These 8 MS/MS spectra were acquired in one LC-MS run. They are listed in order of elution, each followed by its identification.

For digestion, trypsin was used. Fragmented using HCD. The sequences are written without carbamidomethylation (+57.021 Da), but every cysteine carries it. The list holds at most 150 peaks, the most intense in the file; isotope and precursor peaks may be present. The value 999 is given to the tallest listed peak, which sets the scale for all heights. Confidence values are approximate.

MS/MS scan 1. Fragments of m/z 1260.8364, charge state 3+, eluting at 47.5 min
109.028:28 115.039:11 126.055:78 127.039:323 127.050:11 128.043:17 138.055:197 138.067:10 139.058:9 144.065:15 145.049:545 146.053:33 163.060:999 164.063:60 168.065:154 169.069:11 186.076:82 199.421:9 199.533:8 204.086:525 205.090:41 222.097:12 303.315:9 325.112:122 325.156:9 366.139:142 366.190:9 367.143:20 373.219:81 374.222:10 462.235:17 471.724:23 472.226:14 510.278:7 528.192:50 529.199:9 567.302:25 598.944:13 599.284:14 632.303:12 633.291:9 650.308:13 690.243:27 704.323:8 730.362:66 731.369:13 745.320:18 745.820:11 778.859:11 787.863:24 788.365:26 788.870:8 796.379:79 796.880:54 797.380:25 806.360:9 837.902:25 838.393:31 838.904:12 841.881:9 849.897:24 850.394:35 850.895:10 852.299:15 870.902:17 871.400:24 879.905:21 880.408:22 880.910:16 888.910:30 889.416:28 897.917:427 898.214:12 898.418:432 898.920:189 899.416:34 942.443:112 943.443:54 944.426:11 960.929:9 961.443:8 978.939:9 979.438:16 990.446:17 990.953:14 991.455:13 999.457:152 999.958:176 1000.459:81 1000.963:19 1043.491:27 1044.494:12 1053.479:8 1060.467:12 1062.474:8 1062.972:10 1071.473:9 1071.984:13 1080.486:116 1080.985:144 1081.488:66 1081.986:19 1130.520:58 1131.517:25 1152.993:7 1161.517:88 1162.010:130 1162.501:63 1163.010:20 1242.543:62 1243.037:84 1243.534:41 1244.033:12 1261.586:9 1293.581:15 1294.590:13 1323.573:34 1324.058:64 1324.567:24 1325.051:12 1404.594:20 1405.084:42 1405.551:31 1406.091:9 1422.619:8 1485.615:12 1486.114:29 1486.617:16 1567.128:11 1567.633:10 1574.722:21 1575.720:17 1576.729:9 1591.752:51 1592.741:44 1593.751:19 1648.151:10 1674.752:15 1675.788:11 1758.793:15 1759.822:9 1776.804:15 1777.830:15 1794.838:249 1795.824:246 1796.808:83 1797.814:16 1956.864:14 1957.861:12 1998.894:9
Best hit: LAN(+2188.74)YSTPDYGHPTR
How sure: high
Interpreted peaks: oxonium HexNAc fragment = 138.06; oxonium HexNAc fragment M+1 = 139.06; oxonium HexNAc fragment = 144.07; oxonium HexNAc-2H2O = 168.07; oxonium HexNAc-2H2O M+1 = 169.07; oxonium HexNAc-H2O = 186.08; oxonium HexNAc = 204.09; oxonium HexNAc M+1 = 205.09; oxonium HexHexNAc = 366.14; oxonium HexHexNAc M+1 = 367.14; y3 = 373.22; y3 M+1 = 374.22; b4 = 462.24; y8++ = 471.72; y8++ M+1 = 472.23; oxonium Hex2HexNAc = 528.19; oxonium Hex2HexNAc M+1 = 529.20; y5 = 567.30; Y1+++ = 598.94; b6-H2O = 632.30; b6 = 650.31; y6 = 730.36; y6 M+1 = 731.37; Y0++ = 796.38; Y0++ M+1 = 796.88; Y0++ M+2 = 797.38; Y1++ = 897.92; Y1++ M+1 = 898.42; Y1++ M+2 = 898.92; Y1++ M+3 = 899.42; y8 = 942.44; y8 M+1 = 943.44; Y2++ = 999.46; Y2++ M+1 = 999.96; Y2++ M+2 = 1000.46; Y2++ M+3 = 1000.96; y9 = 1043.49; y9 M+1 = 1044.49; Y3++ = 1080.49; Y3++ M+1 = 1080.99; Y3++ M+2 = 1081.49; Y3++ M+3 = 1081.99; y10 = 1130.52; y10 M+1 = 1131.52; Y4++ = 1161.52; Y4++ M+1 = 1162.01; Y5++ = 1242.54; Y5++ M+1 = 1243.04; Y5++ M+2 = 1243.53; Y5++ M+3 = 1244.03; y11 = 1293.58; y11 M+1 = 1294.59; Y0 = 1591.75; Y1 = 1794.84

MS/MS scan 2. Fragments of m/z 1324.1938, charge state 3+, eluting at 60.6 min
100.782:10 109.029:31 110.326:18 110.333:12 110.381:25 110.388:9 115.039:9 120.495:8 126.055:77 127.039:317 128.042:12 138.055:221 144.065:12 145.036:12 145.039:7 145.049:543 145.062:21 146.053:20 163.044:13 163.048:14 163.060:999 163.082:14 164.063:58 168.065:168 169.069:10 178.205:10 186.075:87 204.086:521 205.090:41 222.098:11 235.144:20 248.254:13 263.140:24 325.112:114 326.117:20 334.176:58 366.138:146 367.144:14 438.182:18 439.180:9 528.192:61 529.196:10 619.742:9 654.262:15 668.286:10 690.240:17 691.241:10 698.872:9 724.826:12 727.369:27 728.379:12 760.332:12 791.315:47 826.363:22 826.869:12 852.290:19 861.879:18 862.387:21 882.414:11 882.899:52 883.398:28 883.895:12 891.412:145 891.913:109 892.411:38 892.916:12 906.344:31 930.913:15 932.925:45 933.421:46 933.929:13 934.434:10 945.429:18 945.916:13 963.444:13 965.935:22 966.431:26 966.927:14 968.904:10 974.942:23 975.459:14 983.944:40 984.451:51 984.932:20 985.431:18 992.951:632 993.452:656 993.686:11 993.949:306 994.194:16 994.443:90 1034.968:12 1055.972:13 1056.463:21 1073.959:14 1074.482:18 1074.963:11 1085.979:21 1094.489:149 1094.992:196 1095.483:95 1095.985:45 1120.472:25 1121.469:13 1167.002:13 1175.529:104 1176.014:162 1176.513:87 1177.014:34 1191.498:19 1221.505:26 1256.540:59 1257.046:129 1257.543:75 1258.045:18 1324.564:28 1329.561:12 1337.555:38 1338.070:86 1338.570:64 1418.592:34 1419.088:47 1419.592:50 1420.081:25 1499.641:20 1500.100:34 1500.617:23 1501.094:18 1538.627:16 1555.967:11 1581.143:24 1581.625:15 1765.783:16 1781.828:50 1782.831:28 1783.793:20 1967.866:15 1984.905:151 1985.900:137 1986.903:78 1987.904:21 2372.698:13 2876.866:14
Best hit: VYAIN(+2188.74)TTLDHSECMK
How sure: high
Interpreted peaks: oxonium HexNAc fragment = 138.06; oxonium HexNAc fragment = 144.07; oxonium HexNAc-2H2O = 168.07; oxonium HexNAc-2H2O M+1 = 169.07; oxonium HexNAc-H2O = 186.08; oxonium HexNAc = 204.09; oxonium HexNAc M+1 = 205.09; a2 = 235.14; b2 = 263.14; b3 = 334.18; oxonium HexHexNAc = 366.14; oxonium HexHexNAc M+1 = 367.14; y3 = 438.18; oxonium Hex2HexNAc = 528.19; oxonium Hex2HexNAc M+1 = 529.20; y5 = 654.26; y12++ = 724.83; y13++ = 760.33; y6 = 791.32; Y0++ = 891.41; Y0++ M+1 = 891.91; Y0++ M+2 = 892.41; Y0++ M+3 = 892.92; y7 = 906.34; Y1++ = 992.95; Y1++ M+1 = 993.45; Y1++ M+2 = 993.95; Y1++ M+3 = 994.44; Y2++ = 1094.49; Y2++ M+1 = 1094.99; y9 = 1120.47; y9 M+1 = 1121.47; Y3++ = 1175.53; y10 = 1221.51; Y4++ = 1256.54; Y4++ M+1 = 1257.05; Y4++ M+2 = 1257.54; Y4++ M+3 = 1258.05; Y5++ = 1337.56; Y0 = 1781.83; Y0 M+1 = 1782.83; Y1 = 1984.91; Y1 M+1 = 1985.90; Y1 M+2 = 1986.90; Y1 M+3 = 1987.90

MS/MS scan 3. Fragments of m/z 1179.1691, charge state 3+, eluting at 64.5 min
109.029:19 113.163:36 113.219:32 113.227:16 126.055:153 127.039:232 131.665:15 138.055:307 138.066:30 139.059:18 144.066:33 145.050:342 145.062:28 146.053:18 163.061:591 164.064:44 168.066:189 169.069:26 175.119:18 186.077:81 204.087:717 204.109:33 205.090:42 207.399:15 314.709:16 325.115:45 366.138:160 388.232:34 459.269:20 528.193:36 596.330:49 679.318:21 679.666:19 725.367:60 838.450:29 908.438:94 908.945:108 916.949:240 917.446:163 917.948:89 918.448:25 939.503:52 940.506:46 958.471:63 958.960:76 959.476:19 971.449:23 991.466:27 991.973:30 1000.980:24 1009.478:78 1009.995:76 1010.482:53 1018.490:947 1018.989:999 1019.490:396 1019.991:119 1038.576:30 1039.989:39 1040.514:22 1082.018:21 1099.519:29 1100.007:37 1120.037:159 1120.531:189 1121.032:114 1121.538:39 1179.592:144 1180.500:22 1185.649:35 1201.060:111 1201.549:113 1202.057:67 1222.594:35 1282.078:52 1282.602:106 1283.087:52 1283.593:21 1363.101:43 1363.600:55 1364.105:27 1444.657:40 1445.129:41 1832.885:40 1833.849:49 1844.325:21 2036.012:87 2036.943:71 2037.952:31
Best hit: SNSN(+1702.58)GTSFVTLEHAVNR
How sure: high
Interpreted peaks: oxonium HexNAc fragment = 138.06; oxonium HexNAc fragment M+1 = 139.06; oxonium HexNAc fragment = 144.07; oxonium HexNAc-2H2O = 168.07; oxonium HexNAc-2H2O M+1 = 169.07; y1 = 175.12; oxonium HexNAc-H2O = 186.08; oxonium HexNAc = 204.09; oxonium HexNAc M+1 = 205.09; oxonium HexHexNAc = 366.14; y3 = 388.23; y4 = 459.27; oxonium Hex2HexNAc = 528.19; y5 = 596.33; b13-NH3++ = 679.32; y6 = 725.37; y7 = 838.45; Y0++ = 916.95; Y0++ M+1 = 917.45; Y0++ M+2 = 917.95; Y0++ M+3 = 918.45; y8 = 939.50; y8 M+1 = 940.51; Y1++ = 1018.49; Y1++ M+1 = 1018.99; Y1++ M+2 = 1019.49; Y1++ M+3 = 1019.99; y9 = 1038.58; Y2++ = 1120.04; Y2++ M+1 = 1120.53; Y2++ M+2 = 1121.03; Y2++ M+3 = 1121.54; y10 = 1185.65; Y3++ = 1201.06; Y4++ = 1282.08; Y5++ = 1363.10; Y5++ M+1 = 1363.60; Y5++ M+2 = 1364.11; Y0 = 1832.89

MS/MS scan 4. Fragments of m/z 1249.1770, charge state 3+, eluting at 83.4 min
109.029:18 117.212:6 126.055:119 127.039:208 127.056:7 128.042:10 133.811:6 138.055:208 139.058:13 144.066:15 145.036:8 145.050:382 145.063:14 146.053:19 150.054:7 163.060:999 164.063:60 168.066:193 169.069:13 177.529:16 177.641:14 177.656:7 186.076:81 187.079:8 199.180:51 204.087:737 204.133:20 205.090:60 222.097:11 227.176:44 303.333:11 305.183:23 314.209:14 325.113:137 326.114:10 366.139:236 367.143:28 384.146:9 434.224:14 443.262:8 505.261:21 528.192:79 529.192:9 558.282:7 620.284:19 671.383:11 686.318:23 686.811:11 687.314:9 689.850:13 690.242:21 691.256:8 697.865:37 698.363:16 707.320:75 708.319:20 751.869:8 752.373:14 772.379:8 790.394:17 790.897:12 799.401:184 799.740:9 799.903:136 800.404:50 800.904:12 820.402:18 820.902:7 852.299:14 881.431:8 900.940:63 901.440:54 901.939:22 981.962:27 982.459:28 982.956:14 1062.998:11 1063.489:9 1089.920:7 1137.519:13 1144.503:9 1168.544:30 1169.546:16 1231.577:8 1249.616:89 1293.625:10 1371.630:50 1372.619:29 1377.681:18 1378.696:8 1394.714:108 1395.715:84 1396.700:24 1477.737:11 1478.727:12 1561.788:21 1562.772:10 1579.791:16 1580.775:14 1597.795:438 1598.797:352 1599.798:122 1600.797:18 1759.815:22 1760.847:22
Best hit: IISFN(+2350.79)LSDAETGK
How sure: high
Interpreted peaks: oxonium HexNAc fragment = 138.06; oxonium HexNAc fragment M+1 = 139.06; oxonium HexNAc fragment = 144.07; oxonium HexNAc-2H2O = 168.07; oxonium HexNAc-2H2O M+1 = 169.07; oxonium HexNAc-H2O = 186.08; oxonium HexNAc-H2O M+1 = 187.08; a2 = 199.18; oxonium HexNAc = 204.09; y2 = 204.13; oxonium HexNAc M+1 = 205.09; b2 = 227.18; y3 = 305.18; b3 = 314.21; oxonium HexHexNAc = 366.14; oxonium HexHexNAc M+1 = 367.14; y4 = 434.22; y5 = 505.26; oxonium Hex2HexNAc = 528.19; oxonium Hex2HexNAc M+1 = 529.19; y6 = 620.28; b6-NH3 = 671.38; Y0++ = 697.87; Y0++ M+1 = 698.36; y7 = 707.32; y7 M+1 = 708.32; Y1++ = 799.40; Y1++ M+1 = 799.90; Y1++ M+2 = 800.40; Y1++ M+3 = 800.90; y8 = 820.40; Y2++ = 900.94; Y2++ M+1 = 901.44; Y2++ M+2 = 901.94; Y3++ = 981.96; Y3++ M+1 = 982.46; Y3++ M+2 = 982.96; Y4++ = 1063.00; y11 = 1168.54; y11 M+1 = 1169.55; Y0 = 1394.71; Y0 M+1 = 1395.72; Y1 = 1597.80; Y1 M+1 = 1598.80; Y1 M+2 = 1599.80; Y1 M+3 = 1600.80

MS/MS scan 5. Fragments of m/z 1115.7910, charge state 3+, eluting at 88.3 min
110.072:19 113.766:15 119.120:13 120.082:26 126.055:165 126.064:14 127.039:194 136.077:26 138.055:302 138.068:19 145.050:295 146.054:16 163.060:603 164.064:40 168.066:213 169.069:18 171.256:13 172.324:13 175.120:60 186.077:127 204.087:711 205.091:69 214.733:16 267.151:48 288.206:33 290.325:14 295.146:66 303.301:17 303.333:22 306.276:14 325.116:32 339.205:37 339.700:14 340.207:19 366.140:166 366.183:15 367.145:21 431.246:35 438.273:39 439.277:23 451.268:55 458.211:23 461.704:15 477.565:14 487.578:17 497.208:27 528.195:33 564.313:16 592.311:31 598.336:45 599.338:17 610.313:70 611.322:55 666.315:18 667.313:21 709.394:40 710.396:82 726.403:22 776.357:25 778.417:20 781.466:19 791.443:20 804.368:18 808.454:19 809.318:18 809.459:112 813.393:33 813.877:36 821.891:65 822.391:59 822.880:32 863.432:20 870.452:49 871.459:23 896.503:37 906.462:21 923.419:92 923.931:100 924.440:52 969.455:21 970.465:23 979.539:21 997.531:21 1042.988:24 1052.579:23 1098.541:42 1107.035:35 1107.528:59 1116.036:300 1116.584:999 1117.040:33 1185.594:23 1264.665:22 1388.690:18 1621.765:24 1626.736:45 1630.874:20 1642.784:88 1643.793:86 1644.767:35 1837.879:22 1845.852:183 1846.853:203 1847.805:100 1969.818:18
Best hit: FFYSNN(+1702.58)GSQFYIR
How sure: high
Interpreted peaks: imm. F = 120.08; imm. Y = 136.08; oxonium HexNAc fragment = 138.06; oxonium HexNAc-2H2O = 168.07; oxonium HexNAc-2H2O M+1 = 169.07; y1 = 175.12; oxonium HexNAc-H2O = 186.08; oxonium HexNAc = 204.09; oxonium HexNAc M+1 = 205.09; a2 = 267.15; y2 = 288.21; b2 = 295.15; oxonium HexHexNAc = 366.14; oxonium HexHexNAc M+1 = 367.15; y3 = 451.27; b3 = 458.21; oxonium Hex2HexNAc = 528.20; y4 = 598.34; y4 M+1 = 599.34; y11-NH3++ = 666.32; y5 = 726.40; Y0++ = 821.89; Y0++ M+1 = 822.39; y7 = 870.45; y7 M+1 = 871.46; y9 = 1098.54; Y0 = 1642.78; Y0 M+1 = 1643.79; Y1 = 1845.85; Y1 M+1 = 1846.85

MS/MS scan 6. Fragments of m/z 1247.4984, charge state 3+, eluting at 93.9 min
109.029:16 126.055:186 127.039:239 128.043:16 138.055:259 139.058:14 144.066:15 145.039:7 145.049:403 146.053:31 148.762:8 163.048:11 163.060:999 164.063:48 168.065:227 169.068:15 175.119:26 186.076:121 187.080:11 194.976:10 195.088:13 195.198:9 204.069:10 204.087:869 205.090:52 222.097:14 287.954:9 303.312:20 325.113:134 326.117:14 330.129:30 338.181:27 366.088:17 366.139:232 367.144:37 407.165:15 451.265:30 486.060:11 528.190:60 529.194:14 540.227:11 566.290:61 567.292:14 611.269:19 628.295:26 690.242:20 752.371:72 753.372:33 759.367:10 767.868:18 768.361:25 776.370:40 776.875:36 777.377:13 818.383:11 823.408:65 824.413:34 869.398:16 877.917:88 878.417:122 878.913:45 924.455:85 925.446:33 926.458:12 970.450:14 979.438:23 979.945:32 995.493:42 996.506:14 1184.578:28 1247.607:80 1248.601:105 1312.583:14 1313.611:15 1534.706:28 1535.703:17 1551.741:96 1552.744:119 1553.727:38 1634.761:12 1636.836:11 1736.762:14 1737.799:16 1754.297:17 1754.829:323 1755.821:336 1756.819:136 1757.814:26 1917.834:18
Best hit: VDDLN(+2188.74)ATAWDLYR
How sure: high
Interpreted peaks: oxonium HexNAc fragment = 138.06; oxonium HexNAc fragment M+1 = 139.06; oxonium HexNAc fragment = 144.07; oxonium HexNAc-2H2O = 168.07; oxonium HexNAc-2H2O M+1 = 169.07; y1 = 175.12; oxonium HexNAc-H2O = 186.08; oxonium HexNAc-H2O M+1 = 187.08; oxonium HexNAc = 204.09; oxonium HexNAc M+1 = 205.09; b3 = 330.13; y2 = 338.18; oxonium HexHexNAc = 366.14; oxonium HexHexNAc M+1 = 367.14; y3 = 451.27; oxonium Hex2HexNAc = 528.19; oxonium Hex2HexNAc M+1 = 529.19; b5-NH3 = 540.23; y4 = 566.29; y4 M+1 = 567.29; b6-NH3 = 611.27; b6 = 628.30; y5 = 752.37; y5 M+1 = 753.37; Y0++ = 776.37; Y0++ M+1 = 776.88; Y0++ M+2 = 777.38; y6 = 823.41; y6 M+1 = 824.41; Y1++ = 877.92; Y1++ M+1 = 878.42; Y1++ M+2 = 878.91; y7 = 924.46; y8 = 995.49; Y0 = 1551.74; Y0 M+1 = 1552.74; Y1 = 1754.83; Y1 M+1 = 1755.82; Y1 M+2 = 1756.82; Y1 M+3 = 1757.81

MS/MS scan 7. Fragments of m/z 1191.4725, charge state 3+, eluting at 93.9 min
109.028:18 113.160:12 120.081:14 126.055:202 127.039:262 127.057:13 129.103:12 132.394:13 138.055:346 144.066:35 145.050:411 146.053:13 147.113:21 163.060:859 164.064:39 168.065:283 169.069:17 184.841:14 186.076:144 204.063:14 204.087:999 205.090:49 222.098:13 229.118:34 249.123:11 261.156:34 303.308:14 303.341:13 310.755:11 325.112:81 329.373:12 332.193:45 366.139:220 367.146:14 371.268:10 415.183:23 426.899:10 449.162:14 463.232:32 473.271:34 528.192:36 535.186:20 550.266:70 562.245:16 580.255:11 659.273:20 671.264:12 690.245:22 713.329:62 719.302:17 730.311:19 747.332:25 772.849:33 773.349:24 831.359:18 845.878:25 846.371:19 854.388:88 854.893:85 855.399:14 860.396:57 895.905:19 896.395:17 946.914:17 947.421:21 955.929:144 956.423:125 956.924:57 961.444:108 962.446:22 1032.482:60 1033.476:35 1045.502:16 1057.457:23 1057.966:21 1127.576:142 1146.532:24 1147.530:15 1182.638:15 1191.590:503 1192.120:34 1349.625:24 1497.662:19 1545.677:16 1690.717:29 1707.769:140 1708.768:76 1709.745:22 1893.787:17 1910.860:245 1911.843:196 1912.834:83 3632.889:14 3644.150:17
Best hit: IDADFN(+1864.63)ATFYSMANK
How sure: high
Interpreted peaks: imm. F = 120.08; y1-H2O = 129.10; oxonium HexNAc fragment = 138.06; oxonium HexNAc fragment = 144.07; y1 = 147.11; oxonium HexNAc-2H2O = 168.07; oxonium HexNAc-2H2O M+1 = 169.07; oxonium HexNAc-H2O = 186.08; oxonium HexNAc = 204.09; oxonium HexNAc M+1 = 205.09; b2 = 229.12; int TF = 249.12; y2 = 261.16; y3 = 332.19; oxonium HexHexNAc = 366.14; oxonium HexHexNAc M+1 = 367.15; b4 = 415.18; y4 = 463.23; oxonium Hex2HexNAc = 528.19; y5 = 550.27; b6-NH3 = 659.27; y6 = 713.33; b7-NH3 = 730.31; b7 = 747.33; b8-NH3 = 831.36; Y0++ = 854.39; Y0++ M+1 = 854.89; Y0++ M+2 = 855.40; y7 = 860.40; Y1++ = 955.93; Y1++ M+1 = 956.42; Y1++ M+2 = 956.92; y8 = 961.44; y8 M+1 = 962.45; y9 = 1032.48; y10 = 1146.53; y10 M+1 = 1147.53; Y0 = 1707.77; Y0 M+1 = 1708.77; Y1 = 1910.86

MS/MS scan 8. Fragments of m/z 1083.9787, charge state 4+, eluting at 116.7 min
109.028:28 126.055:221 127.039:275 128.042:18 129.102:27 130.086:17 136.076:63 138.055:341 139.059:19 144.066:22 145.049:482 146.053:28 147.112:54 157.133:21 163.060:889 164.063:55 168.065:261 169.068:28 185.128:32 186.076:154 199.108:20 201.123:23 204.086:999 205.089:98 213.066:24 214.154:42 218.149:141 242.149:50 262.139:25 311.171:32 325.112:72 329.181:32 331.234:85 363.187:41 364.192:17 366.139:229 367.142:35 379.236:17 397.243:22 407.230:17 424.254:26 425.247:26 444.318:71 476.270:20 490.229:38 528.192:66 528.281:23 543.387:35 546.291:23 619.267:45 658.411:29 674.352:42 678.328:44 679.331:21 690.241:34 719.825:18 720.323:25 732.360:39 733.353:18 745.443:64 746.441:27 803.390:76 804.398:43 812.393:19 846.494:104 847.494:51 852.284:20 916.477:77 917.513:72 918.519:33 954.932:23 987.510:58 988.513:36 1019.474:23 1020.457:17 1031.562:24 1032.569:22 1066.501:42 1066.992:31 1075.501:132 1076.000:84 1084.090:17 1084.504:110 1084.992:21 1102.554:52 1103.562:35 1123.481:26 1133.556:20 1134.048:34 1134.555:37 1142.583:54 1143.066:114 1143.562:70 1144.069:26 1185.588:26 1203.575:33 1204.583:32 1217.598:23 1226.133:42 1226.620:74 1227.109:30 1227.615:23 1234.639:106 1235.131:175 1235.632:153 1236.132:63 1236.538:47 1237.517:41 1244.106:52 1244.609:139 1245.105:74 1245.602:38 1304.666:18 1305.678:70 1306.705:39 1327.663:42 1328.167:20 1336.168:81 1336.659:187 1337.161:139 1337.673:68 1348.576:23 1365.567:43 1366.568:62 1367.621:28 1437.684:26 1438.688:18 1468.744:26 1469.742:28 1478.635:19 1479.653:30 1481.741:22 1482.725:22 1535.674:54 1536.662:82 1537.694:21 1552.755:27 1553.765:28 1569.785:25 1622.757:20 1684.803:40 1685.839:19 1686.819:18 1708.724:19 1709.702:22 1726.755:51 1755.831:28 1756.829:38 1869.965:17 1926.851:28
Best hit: LAPTYQELADTYAN(+1864.63)ATSDVLIAK
How sure: high
Interpreted peaks: y1-H2O = 129.10; imm. Y = 136.08; oxonium HexNAc fragment = 138.06; oxonium HexNAc fragment M+1 = 139.06; oxonium HexNAc fragment = 144.07; y1 = 147.11; a2 = 157.13; oxonium HexNAc-2H2O = 168.07; oxonium HexNAc-2H2O M+1 = 169.07; b2 = 185.13; oxonium HexNAc-H2O = 186.08; int PT = 199.11; y2-NH3 = 201.12; oxonium HexNAc = 204.09; oxonium HexNAc M+1 = 205.09; y2 = 218.15; y3 = 331.23; oxonium HexHexNAc = 366.14; oxonium HexHexNAc M+1 = 367.14; y4 = 444.32; int PTYQ = 490.23; oxonium Hex2HexNAc = 528.19; b5-H2O = 528.28; y5 = 543.39; b5 = 546.29; int PTYQE = 619.27; y6 = 658.41; b6 = 674.35; y14-H2O++ = 732.36; y7 = 745.44; y7 M+1 = 746.44; b7 = 803.39; b7 M+1 = 804.40; y8 = 846.49; y8 M+1 = 847.49; b8 = 916.48; b9 = 987.51; b9 M+1 = 988.51; y10 = 1031.56; y10 M+1 = 1032.57; b10 = 1102.55; b10 M+1 = 1103.56; y21-NH3++ = 1134.05; y21-NH3++ M+1 = 1134.56; y21++ = 1142.58; b11-H2O = 1185.59; b11 = 1203.58; b11 M+1 = 1204.58; Y0++ = 1234.64; Y0++ M+1 = 1235.13; Y0++ M+2 = 1235.63; Y0++ M+3 = 1236.13; Y1++ = 1336.17; Y1++ M+1 = 1336.66; Y1++ M+2 = 1337.16; Y1++ M+3 = 1337.67; b13 = 1437.68; b13 M+1 = 1438.69; y14 = 1481.74; b15 = 1622.76